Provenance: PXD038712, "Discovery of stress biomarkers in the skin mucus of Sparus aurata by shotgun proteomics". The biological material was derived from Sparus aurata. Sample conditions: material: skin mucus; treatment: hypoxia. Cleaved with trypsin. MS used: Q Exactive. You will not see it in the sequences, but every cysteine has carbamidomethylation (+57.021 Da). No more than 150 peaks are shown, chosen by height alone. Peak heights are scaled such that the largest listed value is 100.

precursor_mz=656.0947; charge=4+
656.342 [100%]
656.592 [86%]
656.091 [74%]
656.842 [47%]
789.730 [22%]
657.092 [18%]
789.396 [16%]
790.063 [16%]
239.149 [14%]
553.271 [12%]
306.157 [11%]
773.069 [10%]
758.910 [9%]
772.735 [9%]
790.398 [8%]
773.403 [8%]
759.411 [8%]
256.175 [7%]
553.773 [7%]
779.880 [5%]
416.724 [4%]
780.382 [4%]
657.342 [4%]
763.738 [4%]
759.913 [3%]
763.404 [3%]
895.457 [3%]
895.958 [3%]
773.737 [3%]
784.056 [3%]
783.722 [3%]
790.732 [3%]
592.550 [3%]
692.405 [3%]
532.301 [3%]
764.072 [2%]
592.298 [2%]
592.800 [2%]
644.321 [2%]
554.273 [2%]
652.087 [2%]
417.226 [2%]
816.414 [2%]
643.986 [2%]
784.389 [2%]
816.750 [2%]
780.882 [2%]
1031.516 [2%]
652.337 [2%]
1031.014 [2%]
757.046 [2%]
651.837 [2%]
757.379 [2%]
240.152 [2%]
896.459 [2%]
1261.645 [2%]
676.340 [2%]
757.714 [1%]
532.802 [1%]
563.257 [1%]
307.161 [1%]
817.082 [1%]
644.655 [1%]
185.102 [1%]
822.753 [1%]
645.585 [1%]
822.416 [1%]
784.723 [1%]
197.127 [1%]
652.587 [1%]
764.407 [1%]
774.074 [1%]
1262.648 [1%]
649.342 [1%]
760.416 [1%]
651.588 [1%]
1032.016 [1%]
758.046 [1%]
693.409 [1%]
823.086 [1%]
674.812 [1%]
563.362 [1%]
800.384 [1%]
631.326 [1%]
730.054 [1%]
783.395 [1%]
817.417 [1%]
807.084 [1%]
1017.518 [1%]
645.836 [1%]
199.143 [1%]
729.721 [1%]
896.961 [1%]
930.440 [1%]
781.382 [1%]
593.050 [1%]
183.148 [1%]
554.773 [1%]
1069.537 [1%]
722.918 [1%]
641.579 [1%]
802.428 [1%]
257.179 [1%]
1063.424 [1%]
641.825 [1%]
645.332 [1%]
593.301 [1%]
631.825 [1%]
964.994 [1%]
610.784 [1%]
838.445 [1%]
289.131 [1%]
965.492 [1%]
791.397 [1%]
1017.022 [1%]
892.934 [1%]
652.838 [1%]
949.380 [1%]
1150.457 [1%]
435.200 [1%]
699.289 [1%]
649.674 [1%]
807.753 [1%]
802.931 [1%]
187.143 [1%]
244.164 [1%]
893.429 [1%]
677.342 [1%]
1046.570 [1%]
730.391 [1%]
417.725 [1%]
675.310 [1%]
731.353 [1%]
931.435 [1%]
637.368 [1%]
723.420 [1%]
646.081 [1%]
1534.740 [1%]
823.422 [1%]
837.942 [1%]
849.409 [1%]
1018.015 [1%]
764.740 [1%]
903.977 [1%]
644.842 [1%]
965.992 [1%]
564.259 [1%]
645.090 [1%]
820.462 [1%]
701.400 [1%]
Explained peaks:
ion	m/z
y2	306.16
y3	435.20
y4	563.26
y5	676.34
y6++	416.72
y9++	553.27
y10++	610.78
y11++	674.81
y12++	731.35
y13++	779.88
y16+++	643.99
y19+++	757.05
y20+++	789.40
y20++++	592.30
y21++	1261.65
y21++++	631.33
b2	256.18
b5	563.36
b6	692.41
b7	820.46
b9++	532.30
b11++	637.37
b12++	701.40
b13++	758.91
b14++	802.43
b15++	837.94
b16++	895.46
b17+++	649.34
b19+++	729.72
b20+++	772.74
b21+++	816.41
y2-NH3	289.13
y7-NH3	930.44
y15-NH3++	892.93
b2-NH3	239.15
b9-NH3	1046.57
b17-NH3++	964.99
prec-H2O++++	651.59
prec-NH3++++	651.84
prec++++	656.09
b2-NH3 M+1	240.15
b2 M+1	257.18
y2 M+1	307.16
y6++ M+1	417.23
y6++ M+2	417.73
b9++ M+1	532.80
y9++ M+1	553.77
y9++ M+2	554.27
y9++ M+3	554.77
y4 M+1	564.26
y20++++ M+1	592.55
y20++++ M+2	592.80
y20++++ M+3	593.05
y16+++ M+1	644.32
y16+++ M+2	644.66
b17+++ M+1	649.67
prec-NH3++++ M+1	652.09
prec-NH3++++ M+2	652.34
prec-NH3++++ M+3	652.59
prec++++ M+1	656.34
prec++++ M+2	656.59
prec++++ M+3	656.84
y11++ M+1	675.31
y5 M+1	677.34
b6 M+1	693.41
b19+++ M+1	730.05
b19+++ M+2	730.39
y19+++ M+1	757.38
y19+++ M+2	757.71
y19+++ M+3	758.05
b13++ M+1	759.41
b13++ M+2	759.91
b13++ M+3	760.42
b20+++ M+1	773.07
b20+++ M+2	773.40
b20+++ M+3	773.74
y13++ M+1	780.38
y13++ M+2	780.88
y13++ M+3	781.38
y20+++ M+1	789.73
y20+++ M+2	790.06
y20+++ M+3	790.40
b14++ M+1	802.93
b21+++ M+1	816.75
b21+++ M+2	817.08
b21+++ M+3	817.42
b15++ M+1	838.45
y15-NH3++ M+1	893.43
b16++ M+1	895.96
b16++ M+2	896.46
b16++ M+3	896.96
y7-NH3 M+1	931.44
b17-NH3++ M+1	965.49
b17-NH3++ M+2	965.99
Candidate: VRPPLEQSRPLQDSADRLQEMR (prob. 99%)
Modifications: none
Elemental formula: C109H185N37O36S
Theoretical neutral mass: 2620.3504 Da
Bond coverage: 19 of 21
Source protein: Periplakin (PPL, A0A671V0I1)
Position in protein: 529-550
Measured neutral mass: 2620.350 Da